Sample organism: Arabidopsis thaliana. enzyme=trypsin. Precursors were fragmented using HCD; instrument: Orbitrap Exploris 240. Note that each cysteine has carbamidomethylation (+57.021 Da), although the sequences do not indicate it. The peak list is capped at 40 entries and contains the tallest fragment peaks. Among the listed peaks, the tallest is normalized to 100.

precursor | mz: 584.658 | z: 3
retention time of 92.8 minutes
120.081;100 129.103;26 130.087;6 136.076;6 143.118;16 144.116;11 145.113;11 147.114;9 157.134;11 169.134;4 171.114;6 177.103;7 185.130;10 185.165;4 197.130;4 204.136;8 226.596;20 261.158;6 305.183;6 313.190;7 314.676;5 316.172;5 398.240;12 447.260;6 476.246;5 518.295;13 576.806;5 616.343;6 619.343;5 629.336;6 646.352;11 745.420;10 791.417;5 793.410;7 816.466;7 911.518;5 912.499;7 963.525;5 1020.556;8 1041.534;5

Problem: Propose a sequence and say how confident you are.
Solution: {"LAMVGFLGFAVQAAATGK": 0.99}

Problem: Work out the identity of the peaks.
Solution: y1 +K 147.114; y2 +G 204.136; y3 +T 305.183; y5 +AA 447.260; y6 +A 518.295; y7 +Q 646.352; y8 +V 745.420; y9 +A 816.466; y10 +F 963.525; y11 +G 1020.556; b2 +LA 185.130; b3 +M 316.172; b6 +VGF 619.343; y1-H2O 129.103; y1-NH3 130.087; y7-NH3 629.336; y7-H2O 2+ 314.676; a2 157.134; int(LG-CO) 143.118; int(LG) 171.114; imm. F 120.081

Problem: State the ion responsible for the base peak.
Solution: It is imm. F at m/z 120.081: the immonium ion of phenylalanine.

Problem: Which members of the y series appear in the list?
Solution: y1, y2, y3, y5, y6, y7, y8, y9, y10 and y11.

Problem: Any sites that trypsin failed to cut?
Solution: None present.

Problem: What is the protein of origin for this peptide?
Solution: Chlorophyll a-b binding protein CP29.2, chloroplastic (LHCB4.2, Q9XF88), residues 245 to 262 (shared; other genes: 1).